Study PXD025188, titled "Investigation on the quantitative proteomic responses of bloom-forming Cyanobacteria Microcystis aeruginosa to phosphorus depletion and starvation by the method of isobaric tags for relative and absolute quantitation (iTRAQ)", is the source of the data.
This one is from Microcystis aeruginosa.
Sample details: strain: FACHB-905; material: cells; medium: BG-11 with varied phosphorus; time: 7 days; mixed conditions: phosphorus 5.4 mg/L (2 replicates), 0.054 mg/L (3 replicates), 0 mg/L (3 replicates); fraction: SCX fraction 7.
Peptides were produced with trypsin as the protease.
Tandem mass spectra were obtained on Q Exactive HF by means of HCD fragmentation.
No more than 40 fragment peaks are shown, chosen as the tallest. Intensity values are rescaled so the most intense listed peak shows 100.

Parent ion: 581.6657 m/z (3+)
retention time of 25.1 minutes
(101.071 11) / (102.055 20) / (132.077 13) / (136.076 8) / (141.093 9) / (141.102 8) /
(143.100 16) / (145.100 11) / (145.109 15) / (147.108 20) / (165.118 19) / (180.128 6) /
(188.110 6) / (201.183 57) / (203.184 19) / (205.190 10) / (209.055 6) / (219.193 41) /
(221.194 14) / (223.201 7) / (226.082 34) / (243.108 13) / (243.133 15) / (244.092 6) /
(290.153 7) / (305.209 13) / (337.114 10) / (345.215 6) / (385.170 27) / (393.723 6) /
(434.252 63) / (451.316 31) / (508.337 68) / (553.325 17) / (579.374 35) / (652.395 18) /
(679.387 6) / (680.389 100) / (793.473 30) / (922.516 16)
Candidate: (itraq8)-EFVLENQAGK(itraq8)
Match confidence: high
Modified residues: an iTRAQ 8-plex tag on the N-terminus and an iTRAQ 8-plex tag on K10 | Theoretical neutral mass: 1741.9824 Da | Precursor mass error: -4.1 ppm | Intensity explained: 58% | Source protein: Ketol-acid reductoisomerase (NADP(+)) (ilvC, B0JRP2) | Location: 290-299 | Taxon: Microcystis aeruginosa | Neutral mass: 1741.975 Da | Order not shown by the fragments: F2-V3, N6-Q7
Ion assignments: 101.07: immonium Q; 102.06: immonium E; 226.08: int. EN-H2O; 243.11: int. NQ; 243.13: int. LE; 244.09: int. EN; 305.21: intact tag; 434.25: b1; 451.32: y1; 508.34: y2; 553.33: a2; 579.37: y3; 652.40: a3; 680.39: b3; 793.47: b4; 922.52: b5